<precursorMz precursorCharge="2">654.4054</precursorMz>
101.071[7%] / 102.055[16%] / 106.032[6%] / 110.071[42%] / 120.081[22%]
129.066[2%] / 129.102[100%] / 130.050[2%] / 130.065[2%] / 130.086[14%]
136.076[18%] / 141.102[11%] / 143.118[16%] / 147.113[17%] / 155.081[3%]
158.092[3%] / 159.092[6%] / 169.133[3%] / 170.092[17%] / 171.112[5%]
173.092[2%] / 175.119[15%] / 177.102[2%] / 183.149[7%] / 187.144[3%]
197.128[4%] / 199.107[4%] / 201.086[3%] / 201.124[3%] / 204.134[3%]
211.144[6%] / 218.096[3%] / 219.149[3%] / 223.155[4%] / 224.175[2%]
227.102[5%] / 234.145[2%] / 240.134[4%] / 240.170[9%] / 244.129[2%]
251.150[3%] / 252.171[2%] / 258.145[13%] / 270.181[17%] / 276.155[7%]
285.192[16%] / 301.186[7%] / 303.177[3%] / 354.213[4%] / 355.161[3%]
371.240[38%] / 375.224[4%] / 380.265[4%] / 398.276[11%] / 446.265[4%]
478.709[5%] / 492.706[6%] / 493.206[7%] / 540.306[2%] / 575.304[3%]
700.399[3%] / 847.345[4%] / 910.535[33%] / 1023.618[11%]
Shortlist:
1. (cam)-VKLPLTLDPVR - toss-up
2. VK(cam)LPLTLDPVR - long shot
Positional isomers that this scan does not fully resolve.
Measured neutral mass: 1306.796 Da
What each peak is under the best match:
m/z 175.119: y1
m/z 371.240: y3
m/z 700.399: y6
m/z 910.535: y8
m/z 1023.618: y9
m/z 285.192: b2
m/z 398.276: b3
m/z 158.092: y1-NH3
m/z 354.213: y3-NH3
m/z 380.265: b3-H2O
m/z 129.102: a1
m/z 540.306: internal PLTLD

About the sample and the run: The material is from Escherichia coli. The digesting enzyme was trypsin. Measured on Q Exactive (HCD).